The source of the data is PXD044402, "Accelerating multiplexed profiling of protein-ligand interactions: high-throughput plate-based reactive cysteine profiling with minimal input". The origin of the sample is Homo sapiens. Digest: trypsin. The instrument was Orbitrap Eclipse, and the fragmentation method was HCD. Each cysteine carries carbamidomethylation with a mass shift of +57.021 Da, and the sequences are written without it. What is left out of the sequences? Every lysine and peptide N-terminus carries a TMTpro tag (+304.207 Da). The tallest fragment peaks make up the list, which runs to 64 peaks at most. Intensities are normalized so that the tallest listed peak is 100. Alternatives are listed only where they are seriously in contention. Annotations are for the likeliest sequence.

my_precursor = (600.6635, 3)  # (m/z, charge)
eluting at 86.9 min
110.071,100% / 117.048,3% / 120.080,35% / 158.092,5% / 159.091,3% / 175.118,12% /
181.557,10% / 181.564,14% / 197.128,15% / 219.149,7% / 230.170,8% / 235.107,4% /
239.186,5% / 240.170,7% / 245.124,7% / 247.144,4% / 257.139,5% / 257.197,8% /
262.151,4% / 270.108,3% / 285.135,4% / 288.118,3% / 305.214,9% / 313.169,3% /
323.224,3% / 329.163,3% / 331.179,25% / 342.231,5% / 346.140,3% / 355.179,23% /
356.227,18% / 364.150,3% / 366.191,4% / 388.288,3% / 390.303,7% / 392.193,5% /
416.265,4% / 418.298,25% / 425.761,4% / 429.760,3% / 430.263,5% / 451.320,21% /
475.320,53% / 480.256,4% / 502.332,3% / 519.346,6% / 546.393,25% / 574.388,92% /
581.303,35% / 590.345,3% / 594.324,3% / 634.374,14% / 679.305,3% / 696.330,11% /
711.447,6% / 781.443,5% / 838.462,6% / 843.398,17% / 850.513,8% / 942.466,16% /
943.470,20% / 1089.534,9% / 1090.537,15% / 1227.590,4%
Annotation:
y1: 175.12
y2: 262.15
y4: 480.26
y5: 581.30
y6: 696.33
y7: 843.40
y8: 942.47
y9: 1089.53
b1: 418.30
b2: 475.32
b3: 574.39
b4: 711.45
b4(2+): 356.23
b5(2+): 429.76
y1-NH3: 158.09
y2-NH3: 245.12
y3-NH3: 392.19
y6-NH3: 679.31
a1: 390.30
a3: 546.39
int. FV-CO: 219.15
int. FS: 235.11
int. FV: 247.14
int. HF-CO: 257.14
int. DTA-H2O: 270.11
int. HF: 285.14
int. DTA: 288.12
int. FDT-H2O: 346.14
int. FDT: 364.15
imm. H: 110.07
imm. F: 120.08
whole tag: 305.21
Proposed sequence: IGVHFVFDTAFSR
ID confidence: 0.99
Modifications: only the fixed ones
Molecular formula: C79[13C]7H127N19[15N]2O21
Theoretical neutral mass: 1798.9691 Da
Precursor error: -0.2 ppm
Intensity explained: 67%
Backbone bonds with an ion: 11 of 12
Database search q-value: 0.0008
Source protein: Cytosolic iron-sulfur assembly component 3 (CIAO3, Q9H6Q4)
Observed mass: 1798.969 Da
Order taken from the database: A10-F11